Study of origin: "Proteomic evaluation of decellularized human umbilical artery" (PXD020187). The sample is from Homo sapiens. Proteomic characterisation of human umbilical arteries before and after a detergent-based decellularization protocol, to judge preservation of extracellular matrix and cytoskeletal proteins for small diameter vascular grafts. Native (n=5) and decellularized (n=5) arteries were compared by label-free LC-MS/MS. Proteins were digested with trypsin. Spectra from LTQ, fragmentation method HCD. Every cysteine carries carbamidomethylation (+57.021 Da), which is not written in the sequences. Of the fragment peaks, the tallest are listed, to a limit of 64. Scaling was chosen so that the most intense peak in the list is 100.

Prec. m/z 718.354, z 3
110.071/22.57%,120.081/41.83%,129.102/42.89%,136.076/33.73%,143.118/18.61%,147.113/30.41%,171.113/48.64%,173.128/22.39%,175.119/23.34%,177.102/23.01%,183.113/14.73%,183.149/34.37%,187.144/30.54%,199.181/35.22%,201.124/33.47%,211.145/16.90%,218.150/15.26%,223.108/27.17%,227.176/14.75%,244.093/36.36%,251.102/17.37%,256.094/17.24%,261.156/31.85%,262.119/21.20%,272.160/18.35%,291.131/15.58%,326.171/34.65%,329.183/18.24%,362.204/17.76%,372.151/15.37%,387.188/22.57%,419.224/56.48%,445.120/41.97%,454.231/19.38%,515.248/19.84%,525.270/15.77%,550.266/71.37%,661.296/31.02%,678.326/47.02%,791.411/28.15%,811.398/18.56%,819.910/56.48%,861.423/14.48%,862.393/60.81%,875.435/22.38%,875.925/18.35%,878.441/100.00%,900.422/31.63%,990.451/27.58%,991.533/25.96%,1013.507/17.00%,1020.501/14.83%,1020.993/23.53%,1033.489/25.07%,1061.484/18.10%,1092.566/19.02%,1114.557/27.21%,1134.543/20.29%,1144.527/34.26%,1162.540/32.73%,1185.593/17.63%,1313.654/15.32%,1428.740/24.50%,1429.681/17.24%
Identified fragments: [(147.113, "y1"), (261.156, "y2"), (362.204, "y3"), (419.224, "y4"), (550.266, "y5"), (678.326, "y6"), (791.411, "y7"), (878.441, "y8"), (991.533, "y9"), (1092.566, "y10"), (819.910, "y15++"), (171.113, "b2"), (272.160, "b3"), (387.188, "b4"), (515.248, "b5"), (862.393, "b8"), (990.451, "b9"), (1061.484, "b10"), (1162.540, "b11"), (129.102, "y1-H2O"), (661.296, "y6-NH3"), (861.423, "y8-NH3"), (811.398, "y15-NH3++"), (875.435, "y16-NH3++"), (1144.527, "b11-H2O"), (143.118, "a2"), (1033.489, "a10"), (1134.543, "a11"), (173.128, "internal IS-CO"), (183.113, "internal IS-H2O"), (183.149, "internal PL-CO"), (201.124, "internal IS"), (211.145, "internal PL"), (223.108, "internal LD(na)-CO"), (244.093, "internal DQ"), (251.102, "internal LD(na)"), (329.183, "internal SLQ"), (454.231, "internal DQPL")]
Candidates:
1. LGTDQPLDQATISLQMGTNK and a sodium ion in place of a proton (+21.982 Da), position not fixed by the fragments (90%)
Source protein: Calponin-1 (CNN1, P51911)
Residues: 193-212